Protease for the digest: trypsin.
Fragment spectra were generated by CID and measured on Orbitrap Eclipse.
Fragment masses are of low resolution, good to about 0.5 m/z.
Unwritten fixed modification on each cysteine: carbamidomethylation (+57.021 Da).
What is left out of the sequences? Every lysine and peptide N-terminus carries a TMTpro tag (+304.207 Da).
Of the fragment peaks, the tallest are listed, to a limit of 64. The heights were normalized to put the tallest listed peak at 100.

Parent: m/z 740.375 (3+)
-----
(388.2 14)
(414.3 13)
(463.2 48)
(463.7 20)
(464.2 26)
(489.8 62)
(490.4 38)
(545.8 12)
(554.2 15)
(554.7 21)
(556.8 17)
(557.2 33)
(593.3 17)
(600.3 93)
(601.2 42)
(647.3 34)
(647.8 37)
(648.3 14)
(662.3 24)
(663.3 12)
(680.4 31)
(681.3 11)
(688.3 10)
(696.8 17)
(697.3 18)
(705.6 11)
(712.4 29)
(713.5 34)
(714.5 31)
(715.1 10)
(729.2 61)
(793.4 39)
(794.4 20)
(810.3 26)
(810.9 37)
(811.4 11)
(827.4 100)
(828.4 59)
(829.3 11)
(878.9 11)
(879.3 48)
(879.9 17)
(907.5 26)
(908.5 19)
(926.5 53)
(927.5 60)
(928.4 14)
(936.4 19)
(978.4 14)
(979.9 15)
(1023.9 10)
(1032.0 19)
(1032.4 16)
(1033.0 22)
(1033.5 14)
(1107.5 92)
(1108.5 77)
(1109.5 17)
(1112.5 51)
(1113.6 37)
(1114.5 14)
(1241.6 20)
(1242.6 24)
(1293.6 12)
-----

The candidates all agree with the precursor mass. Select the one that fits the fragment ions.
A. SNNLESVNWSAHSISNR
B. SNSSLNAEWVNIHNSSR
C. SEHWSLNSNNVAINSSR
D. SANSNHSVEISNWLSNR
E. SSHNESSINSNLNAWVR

Selected: B, SNSSLNAEWVNIHNSSR. Ion matches (b and y): 1 for A, 20 for B, 7 for C, 2 for D and 2 for E.

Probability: 99%
Assigned peaks: y4 (463.2), y5 (600.3), y6 (713.5), y7 (827.4), y7(2+) (414.3), y8 (926.5), y8(2+) (463.7), y9 (1112.5), y9(2+) (557.2), y10 (1241.6), b3 (593.3), b4 (680.4), b5 (793.4), b6 (907.5), b7 (978.4), b8 (1107.5), b8(2+) (554.7), b9 (1293.6), b9(2+) (647.8), b10(2+) (697.3), b12(2+) (810.9), b13(2+) (879.3), b4-18 (662.3), y5 M+1 (601.2), b4 M+1 (681.3), b5 M+1 (794.4), y7 M+1 (828.4), b6 M+1 (908.5), b8 M+1 (1108.5), y9 M+1 (1113.6)